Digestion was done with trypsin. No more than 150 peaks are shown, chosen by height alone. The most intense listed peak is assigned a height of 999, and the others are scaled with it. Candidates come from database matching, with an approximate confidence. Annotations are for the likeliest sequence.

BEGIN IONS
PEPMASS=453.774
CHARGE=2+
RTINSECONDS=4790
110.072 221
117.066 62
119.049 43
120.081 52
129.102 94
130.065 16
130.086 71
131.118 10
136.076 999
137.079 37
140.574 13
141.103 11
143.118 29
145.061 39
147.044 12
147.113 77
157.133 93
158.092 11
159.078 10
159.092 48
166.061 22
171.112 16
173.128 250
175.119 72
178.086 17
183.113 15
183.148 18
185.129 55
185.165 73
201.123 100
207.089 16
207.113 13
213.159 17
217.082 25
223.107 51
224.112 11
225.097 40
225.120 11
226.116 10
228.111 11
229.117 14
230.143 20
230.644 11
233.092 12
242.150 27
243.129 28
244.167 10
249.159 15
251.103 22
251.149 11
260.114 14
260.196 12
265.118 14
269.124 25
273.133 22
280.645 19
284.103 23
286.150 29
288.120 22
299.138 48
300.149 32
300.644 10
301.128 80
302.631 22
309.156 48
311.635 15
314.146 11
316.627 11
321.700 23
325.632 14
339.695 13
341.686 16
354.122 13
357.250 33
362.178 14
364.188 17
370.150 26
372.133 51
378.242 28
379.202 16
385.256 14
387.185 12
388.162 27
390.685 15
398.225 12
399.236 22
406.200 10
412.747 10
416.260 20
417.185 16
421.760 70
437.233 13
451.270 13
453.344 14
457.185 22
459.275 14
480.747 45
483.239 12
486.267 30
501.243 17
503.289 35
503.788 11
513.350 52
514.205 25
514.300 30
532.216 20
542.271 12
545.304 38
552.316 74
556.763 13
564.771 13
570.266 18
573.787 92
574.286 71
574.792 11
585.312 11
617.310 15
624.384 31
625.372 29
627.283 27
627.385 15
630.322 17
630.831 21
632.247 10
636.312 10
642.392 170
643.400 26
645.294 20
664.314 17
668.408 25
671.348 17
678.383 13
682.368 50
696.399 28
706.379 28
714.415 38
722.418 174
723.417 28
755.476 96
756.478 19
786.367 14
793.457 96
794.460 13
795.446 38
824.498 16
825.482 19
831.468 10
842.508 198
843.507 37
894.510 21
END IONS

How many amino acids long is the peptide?
Peptide length = 8 residues.

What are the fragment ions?
imm. Y 136.08, imm. Y iso1 137.08, a2 157.13, y1-17 158.09, y1 175.12, b2 185.13, b3 242.15, y3 451.27, y4 552.32, b7-18 714.42, y6 722.42, y6 iso1 723.42, y7 793.46, y7 iso1 794.46

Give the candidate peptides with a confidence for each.
LAGITYLR
Assignment confidence: probable
Looks chimeric with: GSYHSLYYSIERPLK, charge 4, m/z 453.99; its peaks: b2 145.06, y1 147.11, y2 260.20, y3 357.25, y4 513.35, b5 532.22, y5 642.39, y6 755.48, y7 842.51